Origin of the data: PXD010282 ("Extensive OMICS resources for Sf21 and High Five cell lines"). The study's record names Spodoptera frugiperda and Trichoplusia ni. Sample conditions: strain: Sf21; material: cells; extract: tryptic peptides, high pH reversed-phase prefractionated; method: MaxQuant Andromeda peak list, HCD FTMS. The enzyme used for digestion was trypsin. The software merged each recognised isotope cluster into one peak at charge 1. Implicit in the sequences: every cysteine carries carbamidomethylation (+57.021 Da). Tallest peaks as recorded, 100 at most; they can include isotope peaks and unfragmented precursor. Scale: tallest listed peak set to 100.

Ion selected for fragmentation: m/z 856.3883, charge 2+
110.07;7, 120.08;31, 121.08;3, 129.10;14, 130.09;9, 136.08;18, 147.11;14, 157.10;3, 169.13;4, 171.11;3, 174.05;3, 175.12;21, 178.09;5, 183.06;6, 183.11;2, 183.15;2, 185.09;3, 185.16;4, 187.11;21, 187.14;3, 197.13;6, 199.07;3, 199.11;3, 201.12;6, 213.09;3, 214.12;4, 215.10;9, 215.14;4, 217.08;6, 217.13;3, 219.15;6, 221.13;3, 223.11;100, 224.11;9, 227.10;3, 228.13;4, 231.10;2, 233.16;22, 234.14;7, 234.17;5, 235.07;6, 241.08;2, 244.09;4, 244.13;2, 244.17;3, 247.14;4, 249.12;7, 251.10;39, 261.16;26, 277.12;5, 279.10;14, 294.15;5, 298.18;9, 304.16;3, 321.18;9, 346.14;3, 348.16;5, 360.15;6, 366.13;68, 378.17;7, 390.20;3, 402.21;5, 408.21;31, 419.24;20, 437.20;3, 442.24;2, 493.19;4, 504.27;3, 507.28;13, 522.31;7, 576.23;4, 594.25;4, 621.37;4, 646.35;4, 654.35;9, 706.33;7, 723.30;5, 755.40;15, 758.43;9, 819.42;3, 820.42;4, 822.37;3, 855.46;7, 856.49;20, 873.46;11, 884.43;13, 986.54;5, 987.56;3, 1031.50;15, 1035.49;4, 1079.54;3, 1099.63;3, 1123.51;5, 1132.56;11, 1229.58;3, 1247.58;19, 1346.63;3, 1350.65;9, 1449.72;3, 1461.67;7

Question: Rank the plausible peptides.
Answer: SYDVDTFETFVSSSK, almost certain, 99%

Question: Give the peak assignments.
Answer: 120.08 -> imm F, 121.08 -> imm F 13C, 129.10 -> y1-H2O, 130.09 -> y1-NH3, 136.08 -> imm Y, 147.11 -> y1, 187.11 -> VS internal, 199.07 -> DT-H2O internal, 213.09 -> ET-H2O internal, 215.10 -> DV internal, 217.08 -> DT internal, 219.15 -> FV-CO internal, 221.13 -> TF-CO internal, 223.11 -> a2, 224.11 -> a2 13C, 231.10 -> ET internal, 234.14 -> y2, 247.14 -> FV internal, 249.12 -> TF internal, 251.10 -> b2, 277.12 -> FE internal, 279.10 -> YD internal, 321.18 -> y3, 366.13 -> b3, 378.17 -> YDV internal, 390.20 -> y4-H2O, 408.21 -> y4, 493.19 -> YDVD internal, 507.28 -> y5, 654.35 -> y6, 755.40 -> y7, 884.43 -> y8, 1031.50 -> y9, 1132.56 -> y10, 1247.58 -> y11, 1461.67 -> y13

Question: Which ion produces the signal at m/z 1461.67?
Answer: m/z 1461.67 is labelled y13, which refers to the last 13 residues (DVDTFETFVSSSK), charge 1+.